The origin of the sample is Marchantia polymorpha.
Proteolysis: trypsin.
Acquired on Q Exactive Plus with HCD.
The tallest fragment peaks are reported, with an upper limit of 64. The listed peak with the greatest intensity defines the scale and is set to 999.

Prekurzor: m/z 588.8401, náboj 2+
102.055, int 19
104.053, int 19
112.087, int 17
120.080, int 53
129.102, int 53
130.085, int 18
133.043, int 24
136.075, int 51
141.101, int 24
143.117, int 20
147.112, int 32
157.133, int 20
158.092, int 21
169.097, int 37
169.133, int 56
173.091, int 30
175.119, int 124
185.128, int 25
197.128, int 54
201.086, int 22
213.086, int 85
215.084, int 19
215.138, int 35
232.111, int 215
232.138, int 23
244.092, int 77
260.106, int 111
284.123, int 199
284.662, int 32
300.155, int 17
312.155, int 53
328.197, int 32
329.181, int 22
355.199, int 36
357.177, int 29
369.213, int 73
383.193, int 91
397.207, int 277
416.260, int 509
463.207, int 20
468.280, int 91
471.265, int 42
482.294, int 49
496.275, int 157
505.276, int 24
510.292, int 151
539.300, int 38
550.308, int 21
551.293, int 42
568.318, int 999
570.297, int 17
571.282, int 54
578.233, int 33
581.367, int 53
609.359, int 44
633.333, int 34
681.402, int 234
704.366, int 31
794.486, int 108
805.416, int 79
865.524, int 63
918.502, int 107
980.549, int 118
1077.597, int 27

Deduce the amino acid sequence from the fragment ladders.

Since the precursor at m/z 588.8401 has charge 2+, its neutral mass is 1175.666 Da.

From a start of water plus a proton (19.018), the y ions read from the C-terminal end:
y1 175.119: +156.101 = R
y 471.265: +296.146 = unidentified residues
y 568.318: +97.053 = P
y 681.402: +113.084 = L/I
y 794.486: +113.084 = L/I
y 865.524: +71.038 = A
y 980.549: +115.025 = D
y 1077.597: +97.048 = P
The last y ion falls 99.08 short of MH+, which corresponds to V

b ions: N-terminus first, starting mass one proton (1.007):
b2 197.128: +196.121 = perhaps P + V (order unknown)
b3 312.155: +115.027 = D
b4 383.193: +71.038 = A
b5 496.275: +113.082 = L/I
b6 609.359: +113.084 = L/I

Combined: VPDALLP(296.146 Da)R. These steps give only the mass of each gap. L = Leu or Ile.

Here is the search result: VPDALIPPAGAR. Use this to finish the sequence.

Gap 296.146 -> PAGA (296.148)
Total: 1175.666 Da calculated, 1175.666 Da from the precursor.

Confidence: 99%
Peak assignments: 175.119 = y1, 471.265 = y5, 568.318 = y6, 284.662 = y6²⁺, 681.402 = y7, 794.486 = y8, 865.524 = y9, 980.549 = y10, 1077.597 = y11, 539.300 = y11²⁺, 197.128 = b2, 312.155 = b3, 383.193 = b4, 496.275 = b5, 609.359 = b6, 158.092 = y1-NH3, 551.293 = y6-NH3, 169.133 = a2, 355.199 = a4, 468.280 = a5, 581.367 = a6, 141.101 = int(PA-CO), 157.133 = int(AL-CO), 169.097 = int(PA), 185.128 = int(AL), 213.086 = int(PD), 284.123 = int(PDA), 300.155 = int(DAL), 397.207 = int(PDAL), 510.292 = int(PDALI), 112.087 = immonium R-NH3
Likely also present: C[+57.0215]VITAGAWATK/2 at m/z 589.30, with 147.112 = y1, 260.106 = b2, 505.276 = y4, 633.333 = y6, 704.366 = y7, 805.416 = y8, 918.502 = y9